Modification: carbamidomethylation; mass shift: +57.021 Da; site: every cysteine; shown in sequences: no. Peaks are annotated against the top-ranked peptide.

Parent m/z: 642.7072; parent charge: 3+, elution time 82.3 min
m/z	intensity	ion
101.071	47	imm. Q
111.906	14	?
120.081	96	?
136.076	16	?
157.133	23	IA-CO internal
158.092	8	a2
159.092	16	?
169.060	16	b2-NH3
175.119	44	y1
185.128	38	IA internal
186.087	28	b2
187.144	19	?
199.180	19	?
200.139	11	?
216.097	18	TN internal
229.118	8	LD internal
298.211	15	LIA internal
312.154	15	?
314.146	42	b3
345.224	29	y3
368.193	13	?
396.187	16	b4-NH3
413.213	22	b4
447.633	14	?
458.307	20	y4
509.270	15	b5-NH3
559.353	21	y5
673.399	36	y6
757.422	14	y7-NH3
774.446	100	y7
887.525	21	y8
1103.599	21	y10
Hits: {"ANQVLIALDTITNTIGIR": "99%"}
PTMs: none; Calculated monoisotopic mass: 1925.0946 Da; Precursor error: +2.7 ppm; Matched intensity: 72%; Backbone bonds with an ion: 11 of 17; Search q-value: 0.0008

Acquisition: Sampled organism(s): Synechococcus elongatus PCC 7942 = FACHB-805. Sample details: strain: PCC 7942; material: isolated thylakoid membranes; genotype: wild type; medium: BG11; treatment: growth light (40 µmol photons m-2 s-1); time: 14 days. Digestion protease: trypsin. MS used: Q Exactive.